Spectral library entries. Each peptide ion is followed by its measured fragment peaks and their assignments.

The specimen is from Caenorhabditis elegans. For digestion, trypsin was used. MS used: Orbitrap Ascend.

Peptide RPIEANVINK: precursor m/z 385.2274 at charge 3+
84.044	27	imm E-H2O
84.081	20	imm K-NH3
86.096	34	imm L/I
102.055	21	imm E
129.102	35	y1-H2O
130.086	12	y1-NH3
147.113	22	y1
175.119	9	b3-H2O++
186.087	11	int AN
186.124	13	?
195.113	12	?
209.092	12	?
226.119	21	?
240.134	9	b4-NH3++
244.129	20	y2-NH3
254.161	75	b2
261.156	81	y2
339.250	14	a3
349.235	15	b3-H2O
353.218	14	?
367.245	82	b3
369.726	13	?
374.240	74	y3
464.251	12	?
468.293	22	a4
473.308	30	y4
496.288	100	b4
539.330	16	a5
549.315	9	b5-H2O
567.325	45	b5
570.324	12	y5-NH3
587.351	22	y5
641.362	18	y6-NH3
653.373	13	a6
658.388	16	y6
663.357	11	b6-H2O
664.343	18	b6-NH3
681.368	88	b6
752.383	9	?
770.405	11	y7-NH3
Conf.: 99%

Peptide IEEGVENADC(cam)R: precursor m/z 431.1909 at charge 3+
102.055	22	imm E
110.071	31	?
120.569	11	?
129.102	39	?
130.086	15	?
136.076	58	?
141.102	17	?
145.097	20	?
147.113	14	?
173.092	10	?
175.119	27	y1
178.053	10	?
192.102	18	?
215.139	18	a2
237.123	34	?
243.134	26	b2
260.196	10	?
265.118	13	?
316.114	10	int EEG
335.150	100	y2
343.015	14	?
349.115	9	?
361.026	12	?
369.177	13	?
415.180	10	int EEGV
429.198	16	b4
450.176	37	y3
500.270	13	a5
521.214	27	y4
528.267	11	b5
541.310	18	?
618.231	17	y5-NH3
635.256	32	y5
658.389	15	?
670.351	16	?
672.360	16	?
710.420	10	?
729.262	13	?
747.272	13	y6-NH3
833.414	24	?
Conf.: 99%

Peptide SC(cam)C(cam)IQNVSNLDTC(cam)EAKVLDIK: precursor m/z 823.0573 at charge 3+
129.102	26	y1-H2O
130.086	13	y1-NH3
133.043	34	imm C(cam)
143.482	14	?
147.113	28	y1
213.033	21	?
220.075	13	a2
226.082	16	?
246.127	26	int C(cam)I-CO
248.070	59	b2
260.197	76	y2
274.122	12	int C(cam)I
317.091	60	?
375.223	14	y3
402.180	13	int C(cam)IQ
408.100	71	b3
430.175	37	?
488.309	13	y4
521.185	21	b4
587.375	12	y5
741.039	18	?
803.411	89	y14++
817.718	20	?
818.373	17	?
852.947	26	y15++
862.353	23	b7
909.967	57	y16++
965.486	46	y17-NH3++
965.986	63	y17-NH3++ iso1
973.995	60	y17++
974.496	100	y17++ iso1
1030.538	39	y18++
1110.555	65	y19++
1176.634	13	y10
1177.647	15	y10 iso1
1250.603	12	?
1291.661	25	y11
1346.621	22	?
1605.810	17	y14
1606.821	20	y14 iso1
Conf.: 99%

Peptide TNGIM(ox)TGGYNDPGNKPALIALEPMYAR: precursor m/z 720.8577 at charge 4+
136.076	4	imm Y
143.476	6	?
157.133	8	?
175.119	7	y1
187.144	7	?
215.139	7	int LE-CO
243.134	5	int LE
246.156	4	y2
273.120	4	b3
319.160	17	y5++
386.203	3	b4
397.219	3	int PGNK
409.219	7	y3
540.261	7	y4
637.312	100	y5
643.335	6	?
649.670	5	?
650.011	9	?
678.391	11	?
715.364	5	?
748.338	6	?
766.354	23	y6
791.474	5	?
852.886	3	b17++
853.388	5	b17++ iso1
862.514	7	?
870.975	6	y16++
879.440	17	y7
900.918	6	b18-NH3++
909.425	10	b18++
909.931	12	b18++ iso1
950.478	12	y8
957.463	4	b19-NH3++
964.501	10	?
965.977	7	b19++
974.511	4	?
992.980	4	b20-NH3++
1001.487	9	b20++
1025.437	3	b10
1140.465	14	b11
Conf.: 99%